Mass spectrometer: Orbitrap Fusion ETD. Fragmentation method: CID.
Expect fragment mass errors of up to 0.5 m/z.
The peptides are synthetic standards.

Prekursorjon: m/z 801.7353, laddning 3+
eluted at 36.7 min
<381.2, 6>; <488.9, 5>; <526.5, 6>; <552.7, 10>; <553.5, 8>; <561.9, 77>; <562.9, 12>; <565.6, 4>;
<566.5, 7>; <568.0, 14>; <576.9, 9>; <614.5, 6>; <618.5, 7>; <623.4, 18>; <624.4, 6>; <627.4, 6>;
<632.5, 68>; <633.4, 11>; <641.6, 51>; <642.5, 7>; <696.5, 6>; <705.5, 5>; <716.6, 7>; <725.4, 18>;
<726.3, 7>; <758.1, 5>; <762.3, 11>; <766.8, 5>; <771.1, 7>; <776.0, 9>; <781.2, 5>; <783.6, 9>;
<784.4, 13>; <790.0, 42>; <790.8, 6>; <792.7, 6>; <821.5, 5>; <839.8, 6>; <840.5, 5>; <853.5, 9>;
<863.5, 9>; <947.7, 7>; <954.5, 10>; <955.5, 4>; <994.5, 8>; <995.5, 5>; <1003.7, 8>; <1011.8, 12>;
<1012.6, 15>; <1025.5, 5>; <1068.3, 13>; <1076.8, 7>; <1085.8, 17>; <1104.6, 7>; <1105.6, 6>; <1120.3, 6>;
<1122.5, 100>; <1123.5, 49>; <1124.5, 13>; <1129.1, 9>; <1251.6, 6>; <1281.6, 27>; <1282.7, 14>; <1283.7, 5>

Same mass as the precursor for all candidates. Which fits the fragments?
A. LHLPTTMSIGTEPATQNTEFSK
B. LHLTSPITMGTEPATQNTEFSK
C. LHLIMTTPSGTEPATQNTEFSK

Best fit: B
Looking at matched b and y ions, we get 22 for A, 26 for B and 21 for C.

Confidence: 0.99
Ions assigned: y3 at 381.2 | b10^2 at 526.5 | y10^2 at 561.9 | b11-H2O^2 at 568.0 | b11^2 at 576.9 | b12-H2O^2 at 632.5 | b12^2 at 641.6 | y13^2 at 705.5 | y6 or b14^2 at 725.4 | y14^2 at 771.1 | b15^2 at 776.0 | y15^2 at 821.5 | y7 at 853.5 | b8 at 863.5 | b18^2 at 947.7 | y8 at 954.5 | y8 M+1 at 955.5 | b9 at 994.5 | b9 M+1 at 995.5 | y9 at 1025.5 | y20-H2O^2 at 1068.3 | b20^2 at 1085.8 | y10-H2O at 1104.6 | y10 at 1122.5 | y10 M+1 at 1123.5 | b21^2 at 1129.1 | y11 at 1251.6 | b12 at 1281.6 | b12 M+1 at 1282.7